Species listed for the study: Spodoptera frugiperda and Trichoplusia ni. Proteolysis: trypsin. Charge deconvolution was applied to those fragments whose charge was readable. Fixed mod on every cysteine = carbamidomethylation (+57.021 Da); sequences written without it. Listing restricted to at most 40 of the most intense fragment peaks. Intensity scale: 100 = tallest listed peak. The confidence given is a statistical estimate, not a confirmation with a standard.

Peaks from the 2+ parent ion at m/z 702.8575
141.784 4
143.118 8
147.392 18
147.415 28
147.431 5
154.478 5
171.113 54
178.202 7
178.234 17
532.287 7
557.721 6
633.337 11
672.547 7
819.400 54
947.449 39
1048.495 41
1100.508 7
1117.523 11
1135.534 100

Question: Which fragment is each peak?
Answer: 532.287 y6 | 633.337 y7 +T | 819.400 y9 +DA | 947.449 y10 +Q | 1048.495 y11 +T | 1135.534 y12 +S | 171.113 b2 +VA | 1117.523 y12-H2O | 143.118 a2

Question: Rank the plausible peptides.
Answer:
  VAVSTQDATSAAGAR - 99%

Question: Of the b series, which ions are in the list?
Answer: b2.

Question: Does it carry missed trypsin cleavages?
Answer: None were missed.

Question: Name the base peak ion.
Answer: m/z 1135.534 is assigned as y12, that is, the last 12 residues (STQDATSAAGAR), charge 1+.

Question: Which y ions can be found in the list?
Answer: y6, y7, y9, y10, y11 and y12.